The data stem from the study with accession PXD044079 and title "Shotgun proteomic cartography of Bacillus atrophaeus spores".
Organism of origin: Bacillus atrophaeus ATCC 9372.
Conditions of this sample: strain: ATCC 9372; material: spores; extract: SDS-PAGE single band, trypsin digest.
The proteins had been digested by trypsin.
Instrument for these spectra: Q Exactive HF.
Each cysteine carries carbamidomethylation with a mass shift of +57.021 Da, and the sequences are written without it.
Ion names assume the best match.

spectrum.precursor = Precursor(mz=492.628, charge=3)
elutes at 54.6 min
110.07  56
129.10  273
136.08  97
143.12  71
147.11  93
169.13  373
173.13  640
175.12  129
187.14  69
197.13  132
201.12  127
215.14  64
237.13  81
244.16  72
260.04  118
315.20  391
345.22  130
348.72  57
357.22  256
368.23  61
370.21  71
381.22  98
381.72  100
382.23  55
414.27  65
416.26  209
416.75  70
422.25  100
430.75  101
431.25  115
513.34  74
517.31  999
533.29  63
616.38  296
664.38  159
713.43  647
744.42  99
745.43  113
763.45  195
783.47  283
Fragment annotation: 175.12 is y1 +R, 345.22 is y3 +GI, 416.26 is y4 +A, 517.31 is y5 +T, 616.38 is y6 +V, 713.43 is y7 +P, 357.22 is y7²⁺, 422.25 is b4, 664.38 is b6 +LE, 763.45 is b7 +V, 382.23 is b7²⁺, 430.75 is b8²⁺ +P, 169.13 is internal-VP-CO, 173.13 is internal-VT-CO, 197.13 is internal-VP, 201.12 is internal-VT, 237.13 is internal-HV, 110.07 is Imm-H
Best hit: GKHVLEVPVTAGIR (0.99)
PTMs: none
Molecular formula: C66H114N20O18
Bond coverage: 8 of 13
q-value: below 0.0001
Source protein: PTS fructose transporter subunit IIA (BATR1942_04965, A0ABM5LVH5)
Observed mass: 1474.862 Da
Residues the ladder does not order: G1-V4, L5-E6, G12-I13